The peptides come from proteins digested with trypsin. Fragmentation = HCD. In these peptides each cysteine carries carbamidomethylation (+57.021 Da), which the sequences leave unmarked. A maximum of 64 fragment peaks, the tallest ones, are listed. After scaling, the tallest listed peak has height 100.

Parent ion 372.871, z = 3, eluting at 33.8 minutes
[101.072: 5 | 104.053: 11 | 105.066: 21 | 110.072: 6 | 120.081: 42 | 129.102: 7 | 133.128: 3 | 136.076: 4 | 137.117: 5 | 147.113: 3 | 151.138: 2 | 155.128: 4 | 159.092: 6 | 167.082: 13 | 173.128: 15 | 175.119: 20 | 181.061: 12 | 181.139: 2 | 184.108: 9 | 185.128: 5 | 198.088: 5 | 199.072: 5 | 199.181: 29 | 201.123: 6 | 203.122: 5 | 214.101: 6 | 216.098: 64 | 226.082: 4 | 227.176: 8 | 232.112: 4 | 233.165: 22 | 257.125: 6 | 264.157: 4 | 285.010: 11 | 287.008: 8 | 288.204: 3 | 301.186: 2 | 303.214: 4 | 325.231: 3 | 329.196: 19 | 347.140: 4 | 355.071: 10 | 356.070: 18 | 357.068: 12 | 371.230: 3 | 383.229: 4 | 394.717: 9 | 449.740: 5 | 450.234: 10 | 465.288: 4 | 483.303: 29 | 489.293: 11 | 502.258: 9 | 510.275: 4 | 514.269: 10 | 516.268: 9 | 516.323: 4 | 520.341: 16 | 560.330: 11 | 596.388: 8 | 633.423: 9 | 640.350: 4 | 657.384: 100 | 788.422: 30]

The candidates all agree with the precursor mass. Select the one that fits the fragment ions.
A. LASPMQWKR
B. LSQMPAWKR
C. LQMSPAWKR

Chosen: B (LSQMPAWKR).

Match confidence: high
Peak labels: 101.072: imm. Q | 104.053: imm. M | 159.092: imm. W | 173.128: a2 | 175.119: y1 | 201.123: b2 | 301.186: a3 | 303.214: y2 | 329.196: y5^2 | 347.140: internal-SQM | 394.717: y6^2 | 450.234: y7-NH3^2 | 489.293: y3 | 502.258: y8^2 | 560.330: y4 | 640.350: y5-NH3 | 657.384: y5 | 788.422: y6